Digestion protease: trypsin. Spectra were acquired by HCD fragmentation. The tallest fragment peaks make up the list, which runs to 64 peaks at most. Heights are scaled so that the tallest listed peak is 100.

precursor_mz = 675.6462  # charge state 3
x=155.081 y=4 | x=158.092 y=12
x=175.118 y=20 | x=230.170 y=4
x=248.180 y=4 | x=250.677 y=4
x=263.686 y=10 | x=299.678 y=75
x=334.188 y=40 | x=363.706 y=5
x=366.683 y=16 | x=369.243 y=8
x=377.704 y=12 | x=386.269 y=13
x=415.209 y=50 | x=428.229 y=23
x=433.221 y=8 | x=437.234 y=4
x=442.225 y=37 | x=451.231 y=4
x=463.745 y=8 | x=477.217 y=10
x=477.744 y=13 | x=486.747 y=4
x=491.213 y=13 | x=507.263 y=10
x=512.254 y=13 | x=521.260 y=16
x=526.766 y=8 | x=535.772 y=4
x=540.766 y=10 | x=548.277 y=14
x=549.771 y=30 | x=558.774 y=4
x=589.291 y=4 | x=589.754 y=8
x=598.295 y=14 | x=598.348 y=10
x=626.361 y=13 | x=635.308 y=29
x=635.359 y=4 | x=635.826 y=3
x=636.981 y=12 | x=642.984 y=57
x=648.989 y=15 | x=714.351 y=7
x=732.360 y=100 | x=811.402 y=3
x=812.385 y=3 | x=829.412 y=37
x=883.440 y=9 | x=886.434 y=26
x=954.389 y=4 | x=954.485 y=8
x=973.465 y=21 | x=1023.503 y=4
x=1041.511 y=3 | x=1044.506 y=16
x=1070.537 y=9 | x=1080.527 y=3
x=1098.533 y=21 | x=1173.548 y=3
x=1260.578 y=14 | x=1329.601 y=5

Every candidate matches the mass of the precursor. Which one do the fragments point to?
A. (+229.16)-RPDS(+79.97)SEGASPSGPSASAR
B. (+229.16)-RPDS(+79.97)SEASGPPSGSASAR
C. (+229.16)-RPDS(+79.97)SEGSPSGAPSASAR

B, (+229.16)-RPDS(+79.97)SEASGPPSGSASAR.

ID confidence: 98%
Marked peaks:
732.360  y8
299.678  b3(2+)
642.984  precursor-H3PO4(3+)
415.209  y9(2+)
334.188  b4-H3PO4(2+)
829.412  y9
442.225  b6-H3PO4(2+)
549.771  b9-H3PO4(2+)
635.308  y7
886.434  y10
973.465  y11
1098.533  b9-H3PO4
175.118  y1
1044.506  y12
366.683  y8(2+)
521.260  b8-H3PO4(2+)
598.295  b10-H3PO4(2+)
548.277  y6
1260.578  y14
386.269  b1
477.744  b7-H3PO4(2+)
491.213  b6(2+)
377.704  b5-H3PO4(2+)
158.092  y1-NH3
598.348  b3
883.440  b6-H3PO4
589.754  b9-H2O(2+)
954.485  b7-H3PO4
714.351  y8-H2O
1329.601  y15-H3PO4
230.170  intact tag
155.081  int(GP)
811.402  y9-H2O
812.385  y9-NH3
1173.548  y13
1041.511  b8-H3PO4